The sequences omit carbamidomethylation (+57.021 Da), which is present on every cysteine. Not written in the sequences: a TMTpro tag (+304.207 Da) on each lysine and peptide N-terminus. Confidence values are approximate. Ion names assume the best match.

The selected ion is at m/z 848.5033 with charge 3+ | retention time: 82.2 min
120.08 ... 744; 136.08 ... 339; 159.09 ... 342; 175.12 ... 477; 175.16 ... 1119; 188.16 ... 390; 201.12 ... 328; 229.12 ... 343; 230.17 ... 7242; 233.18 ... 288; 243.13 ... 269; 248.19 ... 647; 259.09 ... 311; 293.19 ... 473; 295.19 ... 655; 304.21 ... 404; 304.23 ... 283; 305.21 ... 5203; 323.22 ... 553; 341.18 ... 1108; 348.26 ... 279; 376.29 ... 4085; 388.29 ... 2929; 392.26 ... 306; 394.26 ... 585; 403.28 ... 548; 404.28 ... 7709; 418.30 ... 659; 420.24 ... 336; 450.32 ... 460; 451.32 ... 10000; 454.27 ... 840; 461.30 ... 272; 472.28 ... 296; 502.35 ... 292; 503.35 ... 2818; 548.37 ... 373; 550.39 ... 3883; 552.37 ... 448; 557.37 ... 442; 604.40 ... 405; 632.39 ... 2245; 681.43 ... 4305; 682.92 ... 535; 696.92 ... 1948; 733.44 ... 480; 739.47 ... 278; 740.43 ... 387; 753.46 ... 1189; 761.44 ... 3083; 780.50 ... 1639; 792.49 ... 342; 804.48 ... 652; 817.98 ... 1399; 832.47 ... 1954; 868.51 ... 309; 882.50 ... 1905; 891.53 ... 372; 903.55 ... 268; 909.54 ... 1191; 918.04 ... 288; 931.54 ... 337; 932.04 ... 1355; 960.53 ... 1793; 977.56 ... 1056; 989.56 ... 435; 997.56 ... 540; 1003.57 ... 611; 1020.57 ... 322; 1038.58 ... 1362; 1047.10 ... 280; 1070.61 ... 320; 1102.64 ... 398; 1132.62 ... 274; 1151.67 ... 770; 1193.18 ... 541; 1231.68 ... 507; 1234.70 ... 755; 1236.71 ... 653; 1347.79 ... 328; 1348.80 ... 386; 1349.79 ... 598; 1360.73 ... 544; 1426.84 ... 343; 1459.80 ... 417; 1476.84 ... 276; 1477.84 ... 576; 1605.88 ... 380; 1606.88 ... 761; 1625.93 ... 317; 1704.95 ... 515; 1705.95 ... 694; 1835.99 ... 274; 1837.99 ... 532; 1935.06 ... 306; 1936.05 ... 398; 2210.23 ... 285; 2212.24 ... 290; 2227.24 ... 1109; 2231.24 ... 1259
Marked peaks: internal VE-CO (201.12); internal VE (229.12); internal LE (243.13); internal EE (259.09); whole tag (305.21); a1 (376.29); b1 (404.28); y1 (451.32); b2 (503.35); y2 (550.39); a3 (604.40); b3 (632.39); y3 (681.43); b7^2 (696.92); a4 (733.44); b8^2 (753.46); b4 (761.44); y4 (780.50); y8^2 (792.49); a5 (804.48); b9^2 (817.98); b5 (832.47); b10^2 (882.50); y5-H2O (891.53); y5 (909.54); b11^2 (932.04); b6 (960.53); b12^2 (997.56); y6-H2O (1020.57); y6 (1038.58); b13^2 (1047.10); y13^2 (1070.61); y7 (1151.67)
Call: VVEEAQKLEEVMVK
Assignment confidence: 0.99
Precursor error: +0.7 ppm
Intensity explained: 60%
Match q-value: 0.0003
Protein: Cortactin-binding protein 2 (Cttnbp2, Q2IBD4)
Taxon: Rattus norvegicus
Precursor neutral mass: 2542.488 Da
Residues the ladder does not order: none

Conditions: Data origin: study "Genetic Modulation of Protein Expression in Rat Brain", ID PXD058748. The sample material stems from Rattus norvegicus. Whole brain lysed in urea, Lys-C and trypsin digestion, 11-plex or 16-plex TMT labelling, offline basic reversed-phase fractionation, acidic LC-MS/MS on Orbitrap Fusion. Conditions of this sample: material: whole brain. The peptides come from proteins digested with trypsin. Measured on Orbitrap Fusion (HCD).